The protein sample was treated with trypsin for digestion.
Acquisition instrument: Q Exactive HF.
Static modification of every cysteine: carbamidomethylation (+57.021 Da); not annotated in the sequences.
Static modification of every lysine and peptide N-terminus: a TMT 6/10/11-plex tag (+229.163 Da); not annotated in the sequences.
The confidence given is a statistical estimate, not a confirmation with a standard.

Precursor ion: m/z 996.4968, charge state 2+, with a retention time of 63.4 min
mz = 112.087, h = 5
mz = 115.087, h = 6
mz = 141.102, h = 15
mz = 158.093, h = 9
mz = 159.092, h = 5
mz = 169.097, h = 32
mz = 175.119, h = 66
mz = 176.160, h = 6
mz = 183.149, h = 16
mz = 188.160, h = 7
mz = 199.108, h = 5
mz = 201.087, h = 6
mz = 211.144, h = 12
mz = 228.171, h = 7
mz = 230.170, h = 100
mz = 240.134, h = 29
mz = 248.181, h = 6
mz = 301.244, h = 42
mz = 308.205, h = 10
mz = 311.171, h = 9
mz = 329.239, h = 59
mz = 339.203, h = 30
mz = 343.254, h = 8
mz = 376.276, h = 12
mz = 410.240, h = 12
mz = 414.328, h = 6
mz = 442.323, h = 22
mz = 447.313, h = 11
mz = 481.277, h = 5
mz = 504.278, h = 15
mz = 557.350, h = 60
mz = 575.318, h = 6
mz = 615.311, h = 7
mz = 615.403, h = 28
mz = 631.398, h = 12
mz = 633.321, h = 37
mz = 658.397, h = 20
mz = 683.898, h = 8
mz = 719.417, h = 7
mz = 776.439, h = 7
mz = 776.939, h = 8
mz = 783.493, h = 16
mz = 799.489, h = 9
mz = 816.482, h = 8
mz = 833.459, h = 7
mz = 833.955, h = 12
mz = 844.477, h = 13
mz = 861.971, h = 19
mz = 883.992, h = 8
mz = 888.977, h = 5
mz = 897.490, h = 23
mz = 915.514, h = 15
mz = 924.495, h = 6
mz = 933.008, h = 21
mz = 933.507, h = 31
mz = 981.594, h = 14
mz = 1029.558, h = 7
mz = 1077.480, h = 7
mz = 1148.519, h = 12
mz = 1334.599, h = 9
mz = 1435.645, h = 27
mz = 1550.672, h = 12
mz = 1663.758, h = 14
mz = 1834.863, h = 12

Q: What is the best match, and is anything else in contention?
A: VIDTWANTNDELTDR, secure

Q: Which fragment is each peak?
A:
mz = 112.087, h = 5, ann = imm(R-NH3)
mz = 115.087, h = 6, ann = none
mz = 141.102, h = 15, ann = none
mz = 158.093, h = 9, ann = y1-NH3
mz = 159.092, h = 5, ann = imm(W)
mz = 169.097, h = 32, ann = none
mz = 175.119, h = 66, ann = y1
mz = 176.160, h = 6, ann = none
mz = 183.149, h = 16, ann = none
mz = 188.160, h = 7, ann = none
mz = 199.108, h = 5, ann = none
mz = 201.087, h = 6, ann = none
mz = 211.144, h = 12, ann = none
mz = 228.171, h = 7, ann = none
mz = 230.170, h = 100, ann = tag ion
mz = 240.134, h = 29, ann = none
mz = 248.181, h = 6, ann = none
mz = 301.244, h = 42, ann = a1
mz = 308.205, h = 10, ann = none
mz = 311.171, h = 9, ann = none
mz = 329.239, h = 59, ann = b1
mz = 339.203, h = 30, ann = none
mz = 343.254, h = 8, ann = none
mz = 376.276, h = 12, ann = none
mz = 410.240, h = 12, ann = none
mz = 414.328, h = 6, ann = a2
mz = 442.323, h = 22, ann = b2
mz = 447.313, h = 11, ann = none
mz = 481.277, h = 5, ann = none
mz = 504.278, h = 15, ann = y4
mz = 557.350, h = 60, ann = b3
mz = 575.318, h = 6, ann = none
mz = 615.311, h = 7, ann = y5-H2O
mz = 615.403, h = 28, ann = none
mz = 631.398, h = 12, ann = none
mz = 633.321, h = 37, ann = y5
mz = 658.397, h = 20, ann = b4
mz = 683.898, h = 8, ann = none
mz = 719.417, h = 7, ann = none
mz = 776.439, h = 7, ann = none
mz = 776.939, h = 8, ann = none
mz = 783.493, h = 16, ann = none
mz = 799.489, h = 9, ann = none
mz = 816.482, h = 8, ann = a5
mz = 833.459, h = 7, ann = none
mz = 833.955, h = 12, ann = none
mz = 844.477, h = 13, ann = b5
mz = 861.971, h = 19, ann = none
mz = 883.992, h = 8, ann = none
mz = 888.977, h = 5, ann = none
mz = 897.490, h = 23, ann = none
mz = 915.514, h = 15, ann = b6
mz = 924.495, h = 6, ann = none
mz = 933.008, h = 21, ann = none
mz = 933.507, h = 31, ann = none
mz = 981.594, h = 14, ann = none
mz = 1029.558, h = 7, ann = b7
mz = 1077.480, h = 7, ann = y9
mz = 1148.519, h = 12, ann = y10
mz = 1334.599, h = 9, ann = y11
mz = 1435.645, h = 27, ann = y12
mz = 1550.672, h = 12, ann = y13
mz = 1663.758, h = 14, ann = y14
mz = 1834.863, h = 12, ann = none

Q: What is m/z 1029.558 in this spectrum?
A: You are looking at b7 at m/z 1029.558, which corresponds to the first 7 residues (VIDTWAN), charge 1+.

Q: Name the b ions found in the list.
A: b1, b2, b3, b4, b5, b6 and b7.

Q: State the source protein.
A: DNA-directed RNA polymerase subunit beta' (rpoC2, Q31N15), residues 101 to 115; the same sequence is also encoded elsewhere (other genes: 1).